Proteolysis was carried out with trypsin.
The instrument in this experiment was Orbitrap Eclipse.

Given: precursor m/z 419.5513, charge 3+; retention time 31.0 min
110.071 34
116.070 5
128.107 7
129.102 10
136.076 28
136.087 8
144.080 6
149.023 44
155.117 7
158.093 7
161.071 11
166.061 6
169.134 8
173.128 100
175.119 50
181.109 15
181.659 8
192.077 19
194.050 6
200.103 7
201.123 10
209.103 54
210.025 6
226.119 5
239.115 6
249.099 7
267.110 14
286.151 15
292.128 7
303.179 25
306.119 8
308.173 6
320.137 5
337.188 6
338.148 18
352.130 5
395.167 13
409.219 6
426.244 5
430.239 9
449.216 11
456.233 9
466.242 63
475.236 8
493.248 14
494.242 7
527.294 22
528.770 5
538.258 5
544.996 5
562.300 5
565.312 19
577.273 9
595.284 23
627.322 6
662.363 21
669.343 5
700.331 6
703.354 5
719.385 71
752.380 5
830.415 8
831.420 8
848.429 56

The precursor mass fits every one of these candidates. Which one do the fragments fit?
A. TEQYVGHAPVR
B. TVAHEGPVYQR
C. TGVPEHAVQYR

B.

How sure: firm
Assignments:
  175.119 y(1)
  303.179 y(2)
  466.242 y(3)
  565.312 y(4)
  662.363 y(5)
  719.385 y(6)
  848.429 y(7)
  493.248 y(8)^2
  528.770 y(9)^2
  201.123 b(2)
  409.219 b(4)
  538.258 b(5)
  595.284 b(6)
  158.093 y(1)-17
  286.151 y(2)-17
  449.216 y(3)-17
  830.415 y(7)-18
  577.273 b(6)-18
  173.128 a(2)
  181.109 int. AH-28
  209.103 int. AH
  239.115 int. HE-28
  249.099 int. HE-18
  267.110 int. HE
  292.128 int. YQ
  308.173 int. VAH
  320.137 int. AHE-18
  338.148 int. AHE
  395.167 int. AHEG
  110.071 imm. H
  136.076 imm. Y
  831.420 y(7)-18 13C